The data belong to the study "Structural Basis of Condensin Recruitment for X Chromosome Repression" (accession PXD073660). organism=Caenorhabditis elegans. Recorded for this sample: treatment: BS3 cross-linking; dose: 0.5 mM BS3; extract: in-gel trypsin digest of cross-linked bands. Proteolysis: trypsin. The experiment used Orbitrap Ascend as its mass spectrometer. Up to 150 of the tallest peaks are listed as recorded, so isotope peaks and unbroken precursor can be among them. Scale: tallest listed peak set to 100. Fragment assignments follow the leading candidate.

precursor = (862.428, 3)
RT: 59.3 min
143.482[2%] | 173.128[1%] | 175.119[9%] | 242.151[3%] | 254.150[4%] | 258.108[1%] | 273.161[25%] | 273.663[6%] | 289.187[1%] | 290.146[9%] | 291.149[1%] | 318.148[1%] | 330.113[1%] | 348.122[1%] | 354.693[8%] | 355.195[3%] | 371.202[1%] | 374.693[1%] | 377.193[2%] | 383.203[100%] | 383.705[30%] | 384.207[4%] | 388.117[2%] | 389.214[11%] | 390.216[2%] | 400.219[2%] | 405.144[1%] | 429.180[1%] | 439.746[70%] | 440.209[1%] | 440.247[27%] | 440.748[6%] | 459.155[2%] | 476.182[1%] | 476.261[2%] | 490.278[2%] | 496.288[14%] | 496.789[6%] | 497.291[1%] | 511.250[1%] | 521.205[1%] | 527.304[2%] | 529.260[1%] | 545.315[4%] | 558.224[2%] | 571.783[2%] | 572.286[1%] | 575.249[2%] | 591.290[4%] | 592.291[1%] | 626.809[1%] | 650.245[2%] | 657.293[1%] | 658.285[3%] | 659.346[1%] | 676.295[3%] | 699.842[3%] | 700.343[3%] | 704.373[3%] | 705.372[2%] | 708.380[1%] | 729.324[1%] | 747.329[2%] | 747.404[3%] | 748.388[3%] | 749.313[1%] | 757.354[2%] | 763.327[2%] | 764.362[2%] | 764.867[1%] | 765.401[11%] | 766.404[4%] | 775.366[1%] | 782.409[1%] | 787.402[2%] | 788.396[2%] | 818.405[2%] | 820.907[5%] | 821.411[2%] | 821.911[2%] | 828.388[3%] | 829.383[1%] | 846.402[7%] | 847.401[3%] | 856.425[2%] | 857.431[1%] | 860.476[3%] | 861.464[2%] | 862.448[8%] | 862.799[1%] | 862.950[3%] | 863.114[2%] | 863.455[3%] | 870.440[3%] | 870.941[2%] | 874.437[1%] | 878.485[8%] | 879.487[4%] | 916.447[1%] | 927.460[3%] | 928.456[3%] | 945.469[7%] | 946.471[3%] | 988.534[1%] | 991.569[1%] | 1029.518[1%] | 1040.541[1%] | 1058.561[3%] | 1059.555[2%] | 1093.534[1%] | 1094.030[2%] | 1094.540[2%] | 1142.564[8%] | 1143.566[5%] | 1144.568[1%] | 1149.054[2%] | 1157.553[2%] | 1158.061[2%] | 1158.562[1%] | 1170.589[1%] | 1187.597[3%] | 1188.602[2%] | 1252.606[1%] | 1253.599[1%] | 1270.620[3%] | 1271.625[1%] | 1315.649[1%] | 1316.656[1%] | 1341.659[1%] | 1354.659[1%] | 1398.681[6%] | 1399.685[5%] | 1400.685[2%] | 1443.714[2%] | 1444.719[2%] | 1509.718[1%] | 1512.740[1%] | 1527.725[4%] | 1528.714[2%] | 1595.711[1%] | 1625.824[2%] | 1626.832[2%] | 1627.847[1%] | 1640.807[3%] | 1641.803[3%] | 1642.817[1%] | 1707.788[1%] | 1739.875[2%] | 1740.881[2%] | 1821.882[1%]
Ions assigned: y1 +R = 175.119, y2 +D = 290.146, y3 +V = 389.214, y4 +R = 545.315, y4(2+) = 273.161, y5 +Y = 708.380, y5(2+) = 354.693, y6 +G = 765.401, y6(2+) = 383.203, y7 +I = 878.485, y7(2+) = 439.746, y8 +I = 991.569, y8(2+) = 496.288, y9 +C[Trioxidation] = 1142.564, y9(2+) = 571.783, y10 +Q = 1270.620, y11 +A = 1341.659, y12 +G = 1398.681, y12(2+) = 699.842, y13 +E = 1527.725, y13(2+) = 764.362, y14 +L = 1640.807, y14(2+) = 820.907, y15 +V = 1739.875, y15(2+) = 870.440, y19(2+) = 1093.534, y20(2+) +Q = 1157.553, b4 = 400.219, b5 +E = 529.260, b6 +M[Oxidation] = 676.295, b7 +A = 747.329, b8 +V = 846.402, b9 +V = 945.469, b10 +L = 1058.561, b11 +E = 1187.597, b13 +GA = 1315.649, b14 +Q = 1443.714, b16 +C[Trioxidation]I = 1707.788, y3-H2O = 371.202, y4-H2O = 527.304, y6-NH3(2+) = 374.693, y7-H2O = 860.476, y10-H2O = 1252.606, y10-NH3 = 1253.599, y10-H2O(2+) = 626.809, y13-H2O = 1509.718, y20-NH3(2+) = 1149.054, b3-H2O = 254.150, b5-H2O = 511.250, b6-H2O = 658.285, b7-H2O = 729.324, b8-CH4SO = 782.409, b8-H2O = 828.388, b9-H2O = 927.460, b10-H2O = 1040.541, a8 = 818.405, prec-H2O(3+) = 856.425, internal IQ = 242.151, internal QE = 258.108, internal M[Oxidation]AV = 318.148, internal EM[Oxidation]A-H2O = 330.113, internal EM[Oxidation]A = 348.122, internal GYR = 377.193, internal QEM[Oxidation] = 405.144, internal QEM[Oxidation]A = 476.182, internal GYRV = 476.261, internal IGYR = 490.278, y4(2+)+i = 273.663, y2+i = 291.149, y5(2+)+i = 355.195, y6(2+)+i = 383.705, y6(2+)+2i = 384.207, y3+i = 390.216, y7(2+)+i = 440.247, y7(2+)+2i = 440.748, y8(2+)+i = 496.789, y8(2+)+2i = 497.291, y9(2+)+i = 572.286, y12(2+)+i = 700.343, y13(2+)+i = 764.867, y6+i = 766.404, y14(2+)+i = 821.411, y14(2+)+2i = 821.911, b8+i = 847.401, y15(2+)+i = 870.941, y7+i = 879.487, b9-H2O+i = 928.456, b9+i = 946.471, y19(2+)+i = 1094.030, y19(2+)+2i = 1094.540, y9+i = 1143.566, y9+2i = 1144.568, y20(2+)+i = 1158.061, y20(2+)+2i = 1158.562, b11+i = 1188.602, y10+i = 1271.625, b13+i = 1316.656, y12+i = 1399.685, y12+2i = 1400.685, b14+i = 1444.719, y14+i = 1641.803, y14+2i = 1642.817, y15+i = 1740.881
Putative peptide: ASIQEM[Oxidation]AVVLEGAQC[Trioxidation]IIGYRVDR
Reliability: fairly high
Alternative assignments: none
Formula: C108H181N31O38S2